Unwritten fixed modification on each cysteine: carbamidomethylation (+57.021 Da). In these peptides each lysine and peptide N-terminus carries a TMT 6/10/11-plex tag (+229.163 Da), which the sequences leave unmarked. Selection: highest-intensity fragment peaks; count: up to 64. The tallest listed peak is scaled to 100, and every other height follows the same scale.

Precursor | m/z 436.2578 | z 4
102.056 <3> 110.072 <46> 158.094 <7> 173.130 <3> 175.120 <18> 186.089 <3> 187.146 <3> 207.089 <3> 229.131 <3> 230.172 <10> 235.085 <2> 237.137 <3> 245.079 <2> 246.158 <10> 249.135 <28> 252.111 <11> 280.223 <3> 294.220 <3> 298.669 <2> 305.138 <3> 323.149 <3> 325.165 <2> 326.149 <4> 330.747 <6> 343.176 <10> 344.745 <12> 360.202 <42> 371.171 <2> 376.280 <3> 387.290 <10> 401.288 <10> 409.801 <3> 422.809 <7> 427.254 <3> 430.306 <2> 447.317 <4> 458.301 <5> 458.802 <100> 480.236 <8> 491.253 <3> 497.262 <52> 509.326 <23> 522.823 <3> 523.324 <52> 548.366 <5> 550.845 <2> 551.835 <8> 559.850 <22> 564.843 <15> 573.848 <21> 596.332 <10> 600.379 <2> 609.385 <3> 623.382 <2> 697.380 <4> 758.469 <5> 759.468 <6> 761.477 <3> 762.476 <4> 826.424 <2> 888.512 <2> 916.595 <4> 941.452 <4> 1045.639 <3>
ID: KTIDETVHNAR
Confidence: 0.99
PTMs: only the fixed ones
Cleavages seen: 10 of 10
Precursor neutral mass: 1741.002 Da
Order not shown by the fragments: none
Explained peaks: 102.056 (imm E) | 110.072 (imm H) | 158.094 (y1-NH3+) | 175.120 (y1+) | 186.089 (internal-NA) | 229.131 (y2-NH3+) | 230.172 (whole tag) | 237.137 (internal-VH) | 245.079 (internal-DE) | 246.158 (y2+) | 249.135 (y4++) | 252.111 (internal-HN) | 294.220 (b1++) | 298.669 (y5++) | 323.149 (internal-HNA) | 343.176 (y3-NH3+) | 344.745 (b2++) | 360.202 (y3+) | 401.288 (b3++) | 458.802 (b4++) | 480.236 (y4-NH3+) | 497.262 (y4+) | 523.324 (b5++) | 564.843 (b6-H2O++) | 573.848 (b6++) | 596.332 (y5+) | 623.382 (b7++) | 697.380 (y6+) | 826.424 (y7+) | 916.595 (b4+) | 941.452 (y8+) | 1045.639 (b5+)

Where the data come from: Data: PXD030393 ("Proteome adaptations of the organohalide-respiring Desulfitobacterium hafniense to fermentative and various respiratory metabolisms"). The biological source of the sample is Desulfitobacterium hafniense DCB-2. Sample conditions: strain: DCB-2; material: cells; extract: OFF-Gel peptide fraction; fraction: 09. Protease: trypsin. For these measurements the instrument was Orbitrap Fusion Lumos and fragmentation was done by HCD.